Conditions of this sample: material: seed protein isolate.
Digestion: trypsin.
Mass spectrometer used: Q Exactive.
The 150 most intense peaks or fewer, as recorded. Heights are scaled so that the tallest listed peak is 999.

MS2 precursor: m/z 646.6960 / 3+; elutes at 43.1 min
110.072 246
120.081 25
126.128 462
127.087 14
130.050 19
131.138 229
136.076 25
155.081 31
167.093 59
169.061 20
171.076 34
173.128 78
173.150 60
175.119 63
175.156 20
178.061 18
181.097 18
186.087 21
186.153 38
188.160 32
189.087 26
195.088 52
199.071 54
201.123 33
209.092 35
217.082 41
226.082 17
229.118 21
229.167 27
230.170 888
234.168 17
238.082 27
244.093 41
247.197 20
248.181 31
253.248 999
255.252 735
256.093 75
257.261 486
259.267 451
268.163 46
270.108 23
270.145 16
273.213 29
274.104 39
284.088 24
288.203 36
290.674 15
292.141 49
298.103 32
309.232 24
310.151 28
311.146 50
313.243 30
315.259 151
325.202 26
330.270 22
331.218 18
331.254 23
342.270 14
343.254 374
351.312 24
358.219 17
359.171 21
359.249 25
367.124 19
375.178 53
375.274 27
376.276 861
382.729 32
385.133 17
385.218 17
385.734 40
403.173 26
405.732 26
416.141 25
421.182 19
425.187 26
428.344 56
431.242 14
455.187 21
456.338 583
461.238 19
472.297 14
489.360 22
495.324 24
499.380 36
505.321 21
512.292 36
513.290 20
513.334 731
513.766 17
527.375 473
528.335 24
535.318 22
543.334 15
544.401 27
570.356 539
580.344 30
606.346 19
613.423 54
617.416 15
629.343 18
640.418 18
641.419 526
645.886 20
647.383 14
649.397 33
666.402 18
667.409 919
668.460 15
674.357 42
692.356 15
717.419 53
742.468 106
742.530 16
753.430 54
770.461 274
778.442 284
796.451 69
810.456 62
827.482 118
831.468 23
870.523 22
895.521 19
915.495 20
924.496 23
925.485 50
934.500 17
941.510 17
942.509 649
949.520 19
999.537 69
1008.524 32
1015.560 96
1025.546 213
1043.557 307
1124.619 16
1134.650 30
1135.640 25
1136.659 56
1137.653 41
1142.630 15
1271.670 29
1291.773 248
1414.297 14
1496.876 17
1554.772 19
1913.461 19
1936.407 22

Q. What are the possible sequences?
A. (tmt)-LLANEGDTVEPGHK(tmt) (confident, 99%)

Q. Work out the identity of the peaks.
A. y1 (376.276), y2 (513.334), y3 (570.356), y4 (667.409), y5 (796.451), y6 (895.521), b1 (343.254), b2 (456.338), b3 (527.375), b4 (641.419), b5 (770.461), b6 (827.482), b7 (942.509), b8 (1043.557), b9 (1142.630), b10 (1271.670), y1-NH3 (359.249), y2-H2O (495.324), y4-H2O (649.397), y5-H2O (778.442), b5-NH3 (753.430), b6-NH3 (810.456), b7-H2O (924.496), b7-NH3 (925.485), b8-H2O (1025.546), b9-H2O (1124.619), a1 (315.259), a2 (428.344), a3 (499.380), a4 (613.423), a5 (742.468), a8 (1015.560), PG-CO internal (127.087), PG internal (155.081), GH-CO internal (167.093), TV-CO internal (173.128), AN internal (186.087), DT-CO internal (189.087), GH internal (195.088), DT-H2O internal (199.071), TV internal (201.123), DT internal (217.082), NE-H2O internal (226.082), VE internal (229.118), NE internal (244.093), GDT-H2O internal (256.093), GDT internal (274.104), PGH internal (292.141), NEGD internal (416.141), EPGH internal (421.182), imm(H) (110.072), intact tag (230.170), tag reporter (126.128), tag reporter (131.138)